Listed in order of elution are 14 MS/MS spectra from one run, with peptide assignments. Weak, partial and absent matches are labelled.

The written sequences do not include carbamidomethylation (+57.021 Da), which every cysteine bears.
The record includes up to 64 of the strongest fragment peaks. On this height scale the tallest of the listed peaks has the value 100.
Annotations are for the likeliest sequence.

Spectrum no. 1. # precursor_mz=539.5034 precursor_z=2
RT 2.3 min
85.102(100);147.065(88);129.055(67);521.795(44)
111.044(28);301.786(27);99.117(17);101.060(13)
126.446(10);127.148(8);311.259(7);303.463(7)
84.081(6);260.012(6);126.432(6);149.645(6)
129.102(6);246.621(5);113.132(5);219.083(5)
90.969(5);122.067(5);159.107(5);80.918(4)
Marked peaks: -
Likeliest peptide: unidentified

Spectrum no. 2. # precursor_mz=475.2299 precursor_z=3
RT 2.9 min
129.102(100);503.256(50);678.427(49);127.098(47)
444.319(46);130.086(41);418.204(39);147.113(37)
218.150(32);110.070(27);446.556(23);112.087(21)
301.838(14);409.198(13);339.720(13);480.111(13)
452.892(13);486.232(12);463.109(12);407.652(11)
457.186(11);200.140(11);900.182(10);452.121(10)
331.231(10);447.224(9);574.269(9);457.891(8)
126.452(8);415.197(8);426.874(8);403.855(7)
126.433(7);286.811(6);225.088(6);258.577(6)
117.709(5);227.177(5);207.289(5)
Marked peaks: -
Likeliest peptide: no confident match

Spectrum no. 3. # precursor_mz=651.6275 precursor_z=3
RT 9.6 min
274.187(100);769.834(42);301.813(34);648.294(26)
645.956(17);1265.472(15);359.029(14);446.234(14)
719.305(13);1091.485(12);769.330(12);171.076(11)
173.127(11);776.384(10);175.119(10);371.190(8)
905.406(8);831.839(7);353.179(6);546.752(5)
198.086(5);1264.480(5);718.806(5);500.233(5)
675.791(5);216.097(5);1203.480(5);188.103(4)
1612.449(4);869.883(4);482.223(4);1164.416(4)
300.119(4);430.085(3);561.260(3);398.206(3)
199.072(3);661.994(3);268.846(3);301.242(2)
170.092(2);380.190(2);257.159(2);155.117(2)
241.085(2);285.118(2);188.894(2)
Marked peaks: -
Likeliest peptide: no peptide assigned

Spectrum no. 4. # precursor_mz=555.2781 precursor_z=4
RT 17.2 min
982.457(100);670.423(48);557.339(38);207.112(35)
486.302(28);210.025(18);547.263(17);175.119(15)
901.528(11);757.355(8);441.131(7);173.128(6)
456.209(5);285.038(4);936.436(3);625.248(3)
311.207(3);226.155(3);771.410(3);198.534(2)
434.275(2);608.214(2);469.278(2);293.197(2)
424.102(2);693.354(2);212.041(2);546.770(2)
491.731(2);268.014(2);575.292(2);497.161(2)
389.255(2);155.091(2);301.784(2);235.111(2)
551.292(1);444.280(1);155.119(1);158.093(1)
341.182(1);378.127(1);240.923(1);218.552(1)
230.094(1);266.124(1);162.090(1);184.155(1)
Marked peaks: -
Likeliest peptide: no confident match

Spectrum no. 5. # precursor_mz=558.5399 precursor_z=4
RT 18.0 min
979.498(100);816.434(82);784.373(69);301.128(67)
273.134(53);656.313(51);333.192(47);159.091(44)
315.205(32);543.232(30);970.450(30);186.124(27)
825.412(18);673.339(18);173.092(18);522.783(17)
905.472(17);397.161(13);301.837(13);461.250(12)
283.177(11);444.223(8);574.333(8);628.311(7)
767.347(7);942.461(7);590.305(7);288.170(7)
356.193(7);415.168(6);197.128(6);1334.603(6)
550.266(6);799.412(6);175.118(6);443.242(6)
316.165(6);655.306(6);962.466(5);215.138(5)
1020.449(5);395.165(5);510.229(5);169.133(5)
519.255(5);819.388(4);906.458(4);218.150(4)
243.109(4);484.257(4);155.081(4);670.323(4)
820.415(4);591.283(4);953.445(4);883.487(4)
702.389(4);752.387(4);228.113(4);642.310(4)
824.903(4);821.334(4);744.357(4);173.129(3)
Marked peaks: {"218.150": "y2", "315.205": "y3", "905.472": "y7", "590.305": "y9²⁺", "824.903": "y14²⁺", "173.092": "b2", "1334.603": "y11-NH3", "155.081": "b2-H2O", "655.306": "b13-NH3²⁺", "159.091": "immonium W"}
Likeliest peptide: TAQPGKPVTGDHHFEWKPAK (60%); alternatively something unlisted (40%)
Further peaks fit a co-eluting peptide: HYNQLQWK/2 at m/z 558.78, with b2 301.128, y2 333.192, y3 461.250, b4 543.232, y4 574.333, b5 656.313, y5 702.389, b6 784.373, y6 816.434, b7 970.450, y7 979.498

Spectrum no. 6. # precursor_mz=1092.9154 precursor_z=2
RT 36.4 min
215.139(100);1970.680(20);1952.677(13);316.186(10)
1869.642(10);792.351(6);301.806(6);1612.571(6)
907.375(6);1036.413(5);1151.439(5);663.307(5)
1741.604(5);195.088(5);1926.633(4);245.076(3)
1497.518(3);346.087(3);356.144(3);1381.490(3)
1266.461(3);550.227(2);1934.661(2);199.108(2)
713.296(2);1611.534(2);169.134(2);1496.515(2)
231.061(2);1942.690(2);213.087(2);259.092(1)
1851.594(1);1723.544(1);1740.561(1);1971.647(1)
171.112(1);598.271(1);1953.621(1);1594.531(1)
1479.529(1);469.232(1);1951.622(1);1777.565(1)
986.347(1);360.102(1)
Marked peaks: -
Likeliest peptide: unassigned

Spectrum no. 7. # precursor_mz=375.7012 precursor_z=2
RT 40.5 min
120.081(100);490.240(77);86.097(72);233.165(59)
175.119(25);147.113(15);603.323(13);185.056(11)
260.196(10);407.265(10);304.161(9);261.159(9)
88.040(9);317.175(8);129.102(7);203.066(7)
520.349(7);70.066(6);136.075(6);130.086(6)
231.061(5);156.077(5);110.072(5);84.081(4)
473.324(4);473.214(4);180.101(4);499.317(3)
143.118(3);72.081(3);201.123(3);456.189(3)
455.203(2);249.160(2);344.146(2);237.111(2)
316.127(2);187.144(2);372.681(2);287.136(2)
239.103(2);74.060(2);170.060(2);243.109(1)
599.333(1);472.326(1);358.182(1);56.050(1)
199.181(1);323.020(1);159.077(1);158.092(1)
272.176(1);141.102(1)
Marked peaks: -
Likeliest peptide: no reliable match

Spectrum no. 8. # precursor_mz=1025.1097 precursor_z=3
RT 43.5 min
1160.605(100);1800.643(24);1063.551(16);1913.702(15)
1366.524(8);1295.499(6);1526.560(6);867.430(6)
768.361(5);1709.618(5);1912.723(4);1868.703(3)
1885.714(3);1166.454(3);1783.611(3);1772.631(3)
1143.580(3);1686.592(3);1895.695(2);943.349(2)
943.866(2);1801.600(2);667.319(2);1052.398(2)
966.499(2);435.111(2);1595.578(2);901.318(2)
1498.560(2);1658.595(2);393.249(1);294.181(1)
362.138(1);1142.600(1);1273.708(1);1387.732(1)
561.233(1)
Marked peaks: -
Likeliest peptide: none found

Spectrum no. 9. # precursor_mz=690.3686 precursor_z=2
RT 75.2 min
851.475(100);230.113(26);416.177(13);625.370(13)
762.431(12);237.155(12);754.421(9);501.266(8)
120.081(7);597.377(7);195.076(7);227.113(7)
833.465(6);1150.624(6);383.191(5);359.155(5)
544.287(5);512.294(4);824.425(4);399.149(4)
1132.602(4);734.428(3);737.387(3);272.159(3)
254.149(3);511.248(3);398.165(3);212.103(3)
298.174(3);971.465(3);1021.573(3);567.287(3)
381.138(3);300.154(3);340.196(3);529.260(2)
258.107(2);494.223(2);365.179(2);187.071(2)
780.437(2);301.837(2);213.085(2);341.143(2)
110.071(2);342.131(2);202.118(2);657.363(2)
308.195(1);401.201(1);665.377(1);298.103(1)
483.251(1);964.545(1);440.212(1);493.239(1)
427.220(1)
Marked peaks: -
Likeliest peptide: no peptide assigned

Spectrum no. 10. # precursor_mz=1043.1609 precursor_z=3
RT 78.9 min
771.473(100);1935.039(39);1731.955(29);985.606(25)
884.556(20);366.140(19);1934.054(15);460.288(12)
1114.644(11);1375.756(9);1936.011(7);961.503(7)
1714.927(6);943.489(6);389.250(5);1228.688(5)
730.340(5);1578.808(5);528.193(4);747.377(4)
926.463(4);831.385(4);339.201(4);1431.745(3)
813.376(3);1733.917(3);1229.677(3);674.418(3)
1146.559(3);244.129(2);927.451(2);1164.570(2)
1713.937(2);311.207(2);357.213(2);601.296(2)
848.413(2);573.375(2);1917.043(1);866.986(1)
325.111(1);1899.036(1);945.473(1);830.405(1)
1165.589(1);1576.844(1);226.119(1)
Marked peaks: -
Likeliest peptide: no peptide assigned

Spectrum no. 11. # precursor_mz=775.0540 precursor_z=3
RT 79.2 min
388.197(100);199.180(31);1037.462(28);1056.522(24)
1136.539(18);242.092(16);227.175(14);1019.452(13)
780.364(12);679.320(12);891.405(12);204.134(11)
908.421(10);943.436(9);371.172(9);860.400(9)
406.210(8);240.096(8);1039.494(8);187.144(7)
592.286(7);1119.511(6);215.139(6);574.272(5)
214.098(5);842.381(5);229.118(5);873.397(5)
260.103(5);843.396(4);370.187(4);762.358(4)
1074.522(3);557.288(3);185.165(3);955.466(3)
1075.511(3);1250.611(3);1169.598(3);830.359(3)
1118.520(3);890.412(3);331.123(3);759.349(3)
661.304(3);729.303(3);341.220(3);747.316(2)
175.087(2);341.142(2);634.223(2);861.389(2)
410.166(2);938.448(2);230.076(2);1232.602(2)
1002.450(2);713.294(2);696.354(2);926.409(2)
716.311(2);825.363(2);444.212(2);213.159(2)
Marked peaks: -
Likeliest peptide: none found

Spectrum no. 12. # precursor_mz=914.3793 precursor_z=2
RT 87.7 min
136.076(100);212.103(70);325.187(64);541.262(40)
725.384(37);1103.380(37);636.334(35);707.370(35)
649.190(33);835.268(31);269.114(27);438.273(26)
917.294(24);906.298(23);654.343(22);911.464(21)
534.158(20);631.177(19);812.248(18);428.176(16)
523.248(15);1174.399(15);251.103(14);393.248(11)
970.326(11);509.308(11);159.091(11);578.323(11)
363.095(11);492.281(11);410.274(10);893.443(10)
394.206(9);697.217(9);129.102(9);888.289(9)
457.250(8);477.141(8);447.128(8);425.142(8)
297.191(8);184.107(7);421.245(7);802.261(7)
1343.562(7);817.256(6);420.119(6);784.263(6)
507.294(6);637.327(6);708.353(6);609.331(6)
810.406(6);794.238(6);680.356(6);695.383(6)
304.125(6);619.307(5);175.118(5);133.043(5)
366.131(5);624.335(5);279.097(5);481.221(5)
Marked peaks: -
Likeliest peptide: no confident match

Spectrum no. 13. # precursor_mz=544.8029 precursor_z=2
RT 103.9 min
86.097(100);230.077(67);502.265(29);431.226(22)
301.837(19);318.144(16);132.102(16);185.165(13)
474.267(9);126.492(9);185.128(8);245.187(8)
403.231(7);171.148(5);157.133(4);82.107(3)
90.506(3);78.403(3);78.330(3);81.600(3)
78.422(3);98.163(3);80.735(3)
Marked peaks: -
Likeliest peptide: none found

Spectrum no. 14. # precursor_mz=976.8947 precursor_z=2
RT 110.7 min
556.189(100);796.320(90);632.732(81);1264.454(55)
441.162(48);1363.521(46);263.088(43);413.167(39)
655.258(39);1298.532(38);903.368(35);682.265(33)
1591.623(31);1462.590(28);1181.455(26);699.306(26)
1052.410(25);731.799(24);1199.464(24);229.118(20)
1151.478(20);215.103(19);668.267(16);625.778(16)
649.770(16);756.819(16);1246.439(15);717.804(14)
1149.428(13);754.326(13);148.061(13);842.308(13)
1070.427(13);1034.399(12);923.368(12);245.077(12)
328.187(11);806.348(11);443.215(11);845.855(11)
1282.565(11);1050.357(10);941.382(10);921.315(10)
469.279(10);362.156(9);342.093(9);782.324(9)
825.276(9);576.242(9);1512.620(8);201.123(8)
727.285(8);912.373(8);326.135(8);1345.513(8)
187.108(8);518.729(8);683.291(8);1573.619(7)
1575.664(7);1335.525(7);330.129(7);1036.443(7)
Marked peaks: -
Likeliest peptide: unidentified

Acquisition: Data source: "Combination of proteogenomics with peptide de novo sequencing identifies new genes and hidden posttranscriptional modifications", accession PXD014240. Sample source (organism): Sordaria macrospora. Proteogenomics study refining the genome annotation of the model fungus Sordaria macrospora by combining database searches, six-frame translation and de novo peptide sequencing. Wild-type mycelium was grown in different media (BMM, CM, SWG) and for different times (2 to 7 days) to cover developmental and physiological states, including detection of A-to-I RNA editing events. Conditions of this sample: strain: R19027 (wild type); genotype: wild type; genome: PRJNA391581; material: mycelium; time: 7 days; medium: BMM liquid medium; method: trypsin digestion, pH 8. The protease used was trypsin.